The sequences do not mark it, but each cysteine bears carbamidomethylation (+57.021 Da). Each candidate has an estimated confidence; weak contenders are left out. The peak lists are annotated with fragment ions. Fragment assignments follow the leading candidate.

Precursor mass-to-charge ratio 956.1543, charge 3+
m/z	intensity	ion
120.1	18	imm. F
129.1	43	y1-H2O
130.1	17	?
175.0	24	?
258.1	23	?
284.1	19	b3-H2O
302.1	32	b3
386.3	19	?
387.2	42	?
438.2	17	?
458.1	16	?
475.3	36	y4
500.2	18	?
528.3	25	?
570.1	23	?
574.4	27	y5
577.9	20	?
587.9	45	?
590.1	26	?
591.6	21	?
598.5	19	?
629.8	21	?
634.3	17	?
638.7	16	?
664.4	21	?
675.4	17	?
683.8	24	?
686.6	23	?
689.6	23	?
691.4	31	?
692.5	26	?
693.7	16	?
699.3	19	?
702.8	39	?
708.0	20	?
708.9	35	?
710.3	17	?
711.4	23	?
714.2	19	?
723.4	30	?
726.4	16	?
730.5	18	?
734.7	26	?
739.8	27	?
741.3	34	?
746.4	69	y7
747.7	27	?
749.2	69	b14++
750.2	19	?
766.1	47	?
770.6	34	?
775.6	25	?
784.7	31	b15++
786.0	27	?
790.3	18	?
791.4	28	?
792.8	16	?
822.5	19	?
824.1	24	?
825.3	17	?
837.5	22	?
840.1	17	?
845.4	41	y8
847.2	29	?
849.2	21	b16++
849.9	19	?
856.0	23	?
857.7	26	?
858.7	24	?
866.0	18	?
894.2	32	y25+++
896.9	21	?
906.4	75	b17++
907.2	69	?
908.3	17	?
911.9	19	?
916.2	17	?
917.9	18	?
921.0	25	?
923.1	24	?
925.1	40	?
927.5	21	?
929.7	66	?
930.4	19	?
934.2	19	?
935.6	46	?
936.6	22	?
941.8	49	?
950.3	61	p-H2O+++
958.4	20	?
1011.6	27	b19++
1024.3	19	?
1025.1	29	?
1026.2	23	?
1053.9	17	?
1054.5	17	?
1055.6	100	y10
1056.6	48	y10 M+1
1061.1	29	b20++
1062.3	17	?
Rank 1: VSDLAFHDELAGKLAEDPLVGDVAQEK
Confidence in the match: almost certain
Close rivals: none found
Elemental formula: C126H200N32O44
Calculated monoisotopic mass: 2865.4396 Da
Cleavages seen: 10 of 26
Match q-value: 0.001
Protein match: ferredoxin--NADP(+) reductase (NS258_16010, A0A147J4W7)
Neutral mass: 2865.441 Da

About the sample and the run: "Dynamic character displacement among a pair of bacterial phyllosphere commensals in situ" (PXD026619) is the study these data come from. The study covers Rhizobium sp. Leaf68 and Sphingomonas sp. Leaf257. enzyme=trypsin. Fragment spectra were generated by HCD and measured on Orbitrap Fusion. Expect fragment mass errors of up to 0.5 m/z.